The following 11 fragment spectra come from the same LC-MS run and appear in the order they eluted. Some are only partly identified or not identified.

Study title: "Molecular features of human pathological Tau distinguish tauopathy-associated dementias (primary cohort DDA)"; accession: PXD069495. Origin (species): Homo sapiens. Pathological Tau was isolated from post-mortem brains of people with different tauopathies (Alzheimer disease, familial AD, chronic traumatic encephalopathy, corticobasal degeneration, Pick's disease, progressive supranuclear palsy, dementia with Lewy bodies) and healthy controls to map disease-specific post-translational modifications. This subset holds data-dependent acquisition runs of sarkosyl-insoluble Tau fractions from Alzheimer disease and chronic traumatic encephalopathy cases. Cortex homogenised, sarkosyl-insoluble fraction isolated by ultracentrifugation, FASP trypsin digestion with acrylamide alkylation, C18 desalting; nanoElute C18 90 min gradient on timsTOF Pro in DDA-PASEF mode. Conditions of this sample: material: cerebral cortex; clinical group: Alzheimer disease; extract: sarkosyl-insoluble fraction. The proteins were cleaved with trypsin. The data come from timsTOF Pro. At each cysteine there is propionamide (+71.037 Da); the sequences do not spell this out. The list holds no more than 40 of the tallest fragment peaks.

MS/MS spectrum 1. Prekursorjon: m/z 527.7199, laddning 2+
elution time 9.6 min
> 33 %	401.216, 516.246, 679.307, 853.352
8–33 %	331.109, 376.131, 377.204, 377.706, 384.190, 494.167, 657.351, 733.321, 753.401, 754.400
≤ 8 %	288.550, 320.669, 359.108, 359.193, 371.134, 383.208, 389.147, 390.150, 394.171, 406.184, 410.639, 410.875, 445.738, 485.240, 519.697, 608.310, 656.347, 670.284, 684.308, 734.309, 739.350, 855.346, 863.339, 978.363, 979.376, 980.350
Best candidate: SNCYDPER
Reliability: high
Matched peaks: b3-NH3+ = 359.108, b3+ = 376.131, y3-H2O+ = 383.208, y3-NH3+ = 384.190, y3+ = 401.216, y4+ = 516.246, y5+ = 679.307, y6+ = 853.352

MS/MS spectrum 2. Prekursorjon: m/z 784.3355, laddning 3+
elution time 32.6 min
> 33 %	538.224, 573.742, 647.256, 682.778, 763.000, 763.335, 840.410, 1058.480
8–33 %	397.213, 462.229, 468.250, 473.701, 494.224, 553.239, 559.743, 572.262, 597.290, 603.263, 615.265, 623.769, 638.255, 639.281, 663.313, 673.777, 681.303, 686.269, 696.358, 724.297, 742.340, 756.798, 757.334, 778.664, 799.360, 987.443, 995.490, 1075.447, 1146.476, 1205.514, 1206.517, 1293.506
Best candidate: ASSHSTDLM[+15.9949]EAMAM[+31.9898]GSVEASYK
Reliability: very low
Competing matches: ASSHSTDLM[+15.9949]EAM[+31.9898]AMGSVEASYK (very low)
Matched peaks, assuming the first: y3+ = 397.213, y4+ = 468.250, b9++ = 473.701, b10++ = 538.224, b6-H2O+ = 553.239, b11++ = 573.742, y5+ = 597.290, y11++ = 603.263, b7+ = 686.269, y6+ = 696.358, p-CH4SO+++ = 763.000, p-CH4SO+++ M+1 = 763.335, p-NH3+++ = 778.664, b8+ = 799.360, y8+ = 840.410, b10+ = 1075.447, b11+ = 1146.476, y11+ = 1205.514, y11+ M+1 = 1206.517

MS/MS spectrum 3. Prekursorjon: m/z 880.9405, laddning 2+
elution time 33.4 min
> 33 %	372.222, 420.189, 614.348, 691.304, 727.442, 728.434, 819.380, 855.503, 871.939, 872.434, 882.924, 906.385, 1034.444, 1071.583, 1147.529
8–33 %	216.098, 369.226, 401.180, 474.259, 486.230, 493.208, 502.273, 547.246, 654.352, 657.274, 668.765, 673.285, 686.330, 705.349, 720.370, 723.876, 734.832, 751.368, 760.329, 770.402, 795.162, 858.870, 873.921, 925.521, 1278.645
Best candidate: KTAAELLQSQGSQAGGSQ
Reliability: medium
Matched peaks: y2-H2O+ = 216.098, b4+ = 372.222, y5-H2O+ = 401.180, y6+ = 547.246, b6+ = 614.348, y8-H2O+ = 673.285, y8+ = 691.304, p-H2O++ = 871.939, p-NH3++ = 872.434, y10+ = 906.385, y11+ = 1034.444, y12+ = 1147.529

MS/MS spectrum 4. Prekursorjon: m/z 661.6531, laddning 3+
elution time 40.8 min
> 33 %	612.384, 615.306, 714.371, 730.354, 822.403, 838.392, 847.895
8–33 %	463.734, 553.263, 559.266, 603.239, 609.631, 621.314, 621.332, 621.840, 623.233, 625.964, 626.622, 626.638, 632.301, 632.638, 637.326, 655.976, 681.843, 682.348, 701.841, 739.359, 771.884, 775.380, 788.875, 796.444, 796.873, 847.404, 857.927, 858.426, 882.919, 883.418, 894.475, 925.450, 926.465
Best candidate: FATDGEGYKP[+15.9949]CDPQVIR
Reliability: very low
Matched peaks: b6-H2O+ = 603.239, y5+ = 612.384, p-NH3+++ = 655.976, y11++ = 681.843, y11++ M+1 = 682.348, y15++ = 882.919, y15++ M+1 = 883.418

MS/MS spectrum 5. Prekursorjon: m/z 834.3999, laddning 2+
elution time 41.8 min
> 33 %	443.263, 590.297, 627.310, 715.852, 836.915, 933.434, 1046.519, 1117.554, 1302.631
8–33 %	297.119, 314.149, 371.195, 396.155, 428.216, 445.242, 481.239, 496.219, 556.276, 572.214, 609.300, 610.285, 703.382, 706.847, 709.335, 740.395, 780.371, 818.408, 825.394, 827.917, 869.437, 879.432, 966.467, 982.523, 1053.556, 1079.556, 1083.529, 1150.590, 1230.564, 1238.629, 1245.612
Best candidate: QGSCAALSGLTGCTTR
Reliability: fairly high
Matched peaks: b6-NH3+ = 572.214, y6+ = 709.335, p-H2O++ = 825.394, y8+ = 879.432, y9+ = 966.467, y10+ = 1079.556, y11+ = 1150.590

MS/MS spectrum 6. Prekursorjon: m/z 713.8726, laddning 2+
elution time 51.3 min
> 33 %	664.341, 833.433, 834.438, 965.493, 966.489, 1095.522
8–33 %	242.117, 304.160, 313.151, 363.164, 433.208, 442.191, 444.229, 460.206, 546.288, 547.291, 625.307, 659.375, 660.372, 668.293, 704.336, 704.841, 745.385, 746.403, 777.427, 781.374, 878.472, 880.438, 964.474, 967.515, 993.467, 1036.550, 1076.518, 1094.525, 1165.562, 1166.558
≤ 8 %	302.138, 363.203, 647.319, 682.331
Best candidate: VGSFASTLPTYQR
Reliability: fairly high
Matched peaks: int. GSFA = 363.164, b5-H2O+ = 444.229, y5-NH3+ = 647.319, y5+ = 664.341, b8-H2O+ = 745.385, y6+ = 777.427, y7+ = 878.472, y8+ = 965.493, y8+ M+1 = 966.489, y9+ = 1036.550

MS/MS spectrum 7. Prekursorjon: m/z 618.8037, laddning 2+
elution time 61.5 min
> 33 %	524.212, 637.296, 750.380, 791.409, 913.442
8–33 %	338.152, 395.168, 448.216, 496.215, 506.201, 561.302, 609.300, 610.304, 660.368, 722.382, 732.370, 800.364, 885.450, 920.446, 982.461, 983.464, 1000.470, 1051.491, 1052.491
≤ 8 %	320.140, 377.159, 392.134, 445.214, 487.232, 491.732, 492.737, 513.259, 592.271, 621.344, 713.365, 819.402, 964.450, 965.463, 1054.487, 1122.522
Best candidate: EAHGEILYSAF
Reliability: high
Matched peaks: b3-H2O+ = 320.140, b3+ = 338.152, b4-H2O+ = 377.159, b4+ = 395.168, b8-H2O++ = 448.216, b9-H2O++ = 491.732, a5+ = 496.215, b5-H2O+ = 506.201, b5+ = 524.212, a6+ = 609.300, b6+ = 637.296, a7+ = 722.382, b7-H2O+ = 732.370, b7+ = 750.380, a8+ = 885.450, b8+ = 913.442, b9-H2O+ = 982.461, b9-H2O+ M+1 = 983.464, b9+ = 1000.470

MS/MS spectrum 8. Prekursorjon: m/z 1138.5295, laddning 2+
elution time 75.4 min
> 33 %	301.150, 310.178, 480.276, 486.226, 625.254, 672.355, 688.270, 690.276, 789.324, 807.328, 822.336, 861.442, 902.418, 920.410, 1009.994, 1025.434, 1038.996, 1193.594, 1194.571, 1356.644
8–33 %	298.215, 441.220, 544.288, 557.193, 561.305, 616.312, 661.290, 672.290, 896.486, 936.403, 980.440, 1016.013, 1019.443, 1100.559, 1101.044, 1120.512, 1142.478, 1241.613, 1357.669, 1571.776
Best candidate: DDSSSTLTIYNANIDDAGIYK
Reliability: medium
Matched peaks: y2+ = 310.178, y4+ = 480.276, b7-H2O+ = 688.270, b8-H2O+ = 789.324, b8+ = 807.328, b9-H2O+ = 902.418, b9+ = 920.410, y11+ = 1193.594, y12+ = 1356.644

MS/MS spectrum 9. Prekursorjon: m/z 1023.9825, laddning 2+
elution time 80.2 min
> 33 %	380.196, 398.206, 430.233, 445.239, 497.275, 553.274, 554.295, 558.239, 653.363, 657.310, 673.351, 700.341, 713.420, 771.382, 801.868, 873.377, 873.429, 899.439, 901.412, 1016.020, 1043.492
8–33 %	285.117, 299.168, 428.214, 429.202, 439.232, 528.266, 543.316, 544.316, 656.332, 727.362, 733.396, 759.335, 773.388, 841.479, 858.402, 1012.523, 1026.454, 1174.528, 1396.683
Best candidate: VAEDLESEGLMAEEVQAVQ
Reliability: fairly high
Matched peaks: y4-NH3+ = 428.214, y4+ = 445.239, b5+ = 528.266, y5+ = 544.316, y6-NH3+ = 656.332, b6+ = 657.310, y6+ = 673.351, b8+ = 873.377, y8+ = 873.429, b10+ = 1043.492, b11+ = 1174.528

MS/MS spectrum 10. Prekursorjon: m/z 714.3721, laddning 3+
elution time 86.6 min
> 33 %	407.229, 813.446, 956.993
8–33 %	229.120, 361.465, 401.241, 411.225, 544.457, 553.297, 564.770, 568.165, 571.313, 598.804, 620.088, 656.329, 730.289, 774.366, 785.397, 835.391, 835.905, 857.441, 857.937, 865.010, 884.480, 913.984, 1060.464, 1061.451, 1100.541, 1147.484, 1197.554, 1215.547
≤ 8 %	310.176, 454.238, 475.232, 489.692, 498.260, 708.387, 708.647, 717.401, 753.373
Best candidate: N[+0.9840]LSLSGHVGFDSLPDQLVNK
Reliability: low
Matched peaks: b2+ = 229.120, int. LSLS = 401.241, y7++ = 407.229, b4-H2O+ = 411.225, b5-H2O+ = 498.260, int. PDQLV = 553.297, b11++ = 564.770, y7+ = 813.446, y18++ = 956.993, b12-H2O+ = 1197.554, b12+ = 1215.547

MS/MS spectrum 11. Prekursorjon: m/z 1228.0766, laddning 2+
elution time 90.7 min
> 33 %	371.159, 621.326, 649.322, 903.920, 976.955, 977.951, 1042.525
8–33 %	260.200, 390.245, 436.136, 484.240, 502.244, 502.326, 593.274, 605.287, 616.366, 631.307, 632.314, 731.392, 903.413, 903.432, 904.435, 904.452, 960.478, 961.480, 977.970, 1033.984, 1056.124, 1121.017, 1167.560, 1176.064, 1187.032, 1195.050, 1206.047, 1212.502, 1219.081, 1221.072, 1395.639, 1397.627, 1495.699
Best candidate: DVSSLFPDVVNCM[+15.9949]Q[+0.9840]TDNLELK
Reliability: low
Competing matches: DVSSLFPDVVN[+0.9840]CM[+15.9949]QTDNLELK (very low); DVSSLFPDVVNCM[+15.9949]QTDNLELK via the M+1 peak (very low)
Matched peaks, assuming the first: y2+ = 260.200, b4-H2O+ = 371.159, b5-H2O+ = 484.240, b5+ = 502.244, y4+ = 502.326, y5+ = 616.366, a6+ = 621.326, b6-H2O+ = 631.307, b6+ = 649.322, y6+ = 731.392, y15++ = 903.920, b9+ = 960.478, y8+ = 961.480, y17++ = 1033.984, y19++ = 1121.017, p-H2O++ = 1219.081, y12+ = 1495.699